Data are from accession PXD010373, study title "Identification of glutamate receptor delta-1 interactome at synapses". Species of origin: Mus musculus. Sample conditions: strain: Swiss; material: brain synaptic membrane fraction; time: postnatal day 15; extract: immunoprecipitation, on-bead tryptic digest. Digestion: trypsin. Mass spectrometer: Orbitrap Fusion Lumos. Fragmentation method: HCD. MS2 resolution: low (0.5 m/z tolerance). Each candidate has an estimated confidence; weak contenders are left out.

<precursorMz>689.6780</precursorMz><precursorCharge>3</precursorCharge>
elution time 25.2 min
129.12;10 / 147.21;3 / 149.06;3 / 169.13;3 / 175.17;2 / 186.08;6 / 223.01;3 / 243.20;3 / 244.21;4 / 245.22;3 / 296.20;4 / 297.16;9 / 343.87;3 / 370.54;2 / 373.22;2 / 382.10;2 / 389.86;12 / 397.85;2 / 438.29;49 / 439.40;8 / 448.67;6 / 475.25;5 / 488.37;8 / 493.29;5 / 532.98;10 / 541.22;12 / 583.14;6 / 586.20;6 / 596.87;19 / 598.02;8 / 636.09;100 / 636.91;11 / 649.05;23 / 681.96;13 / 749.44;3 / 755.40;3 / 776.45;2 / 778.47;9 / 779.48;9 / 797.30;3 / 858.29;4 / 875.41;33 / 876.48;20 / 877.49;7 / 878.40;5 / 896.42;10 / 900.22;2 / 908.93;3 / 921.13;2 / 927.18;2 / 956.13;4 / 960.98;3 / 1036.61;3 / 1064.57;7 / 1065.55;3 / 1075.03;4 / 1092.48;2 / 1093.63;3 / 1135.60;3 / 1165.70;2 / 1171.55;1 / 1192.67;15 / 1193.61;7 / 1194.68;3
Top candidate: LHRQEMTPAQPPGSSFQR (high)
Mods: none
Elemental formula: C88H139N29O27S
Calculated mass: 2066.0116 Da
Precursor mass error: +0.3 ppm
Observed mass: 2066.012 Da
Matched peaks: 175.17 [y1]; 778.47 [y7]; 389.86 [y7++]; 875.41 [y8]; 438.29 [y8++]; 1171.55 [y11]; 908.93 [y16++]; 896.42 [b7]; 1064.57 [b9]; 532.98 [b9++]; 1192.67 [b10]; 596.87 [b10++]; 488.37 [b8-H2O++]; 876.48 [y8 iso1]; 1065.55 [b9 iso1]; 1193.61 [b10 iso1]